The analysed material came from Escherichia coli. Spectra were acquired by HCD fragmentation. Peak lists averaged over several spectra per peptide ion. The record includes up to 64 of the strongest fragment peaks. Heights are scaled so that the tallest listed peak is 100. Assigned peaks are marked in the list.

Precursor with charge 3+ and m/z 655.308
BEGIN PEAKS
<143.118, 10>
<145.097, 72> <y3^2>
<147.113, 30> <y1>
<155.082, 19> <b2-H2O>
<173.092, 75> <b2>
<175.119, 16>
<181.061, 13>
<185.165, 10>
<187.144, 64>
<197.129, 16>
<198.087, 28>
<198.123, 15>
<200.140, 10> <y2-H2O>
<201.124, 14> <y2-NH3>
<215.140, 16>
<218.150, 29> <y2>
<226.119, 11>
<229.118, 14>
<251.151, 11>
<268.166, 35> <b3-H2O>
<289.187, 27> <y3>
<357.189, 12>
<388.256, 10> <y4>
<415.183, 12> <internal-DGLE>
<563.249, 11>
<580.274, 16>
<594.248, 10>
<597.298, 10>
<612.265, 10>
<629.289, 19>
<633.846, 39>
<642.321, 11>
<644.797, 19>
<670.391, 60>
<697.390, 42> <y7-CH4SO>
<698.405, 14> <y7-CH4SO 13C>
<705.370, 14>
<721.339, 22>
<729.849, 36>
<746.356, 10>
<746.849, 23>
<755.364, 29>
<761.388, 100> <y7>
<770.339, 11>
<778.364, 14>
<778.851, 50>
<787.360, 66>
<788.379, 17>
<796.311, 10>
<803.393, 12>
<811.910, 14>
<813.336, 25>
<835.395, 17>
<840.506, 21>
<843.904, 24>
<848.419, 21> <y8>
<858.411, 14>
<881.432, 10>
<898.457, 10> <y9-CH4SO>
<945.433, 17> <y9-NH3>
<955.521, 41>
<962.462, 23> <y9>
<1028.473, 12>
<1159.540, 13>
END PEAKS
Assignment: ATIDGLENM[Carbamidomethyl]NSPEM[Oxidation]VAAK 70%; ATIDGLE[Carbamidomethyl]NMNSPEM[Oxidation]VAAK 10%; ATID[Carbamidomethyl]GLENMNSPEM[Oxidation]VAAK 5%
Protein match: Small ribosomal subunit protein uS5 (rpsE, P0A7W1); Position in protein: 139-156; Taxon: Escherichia coli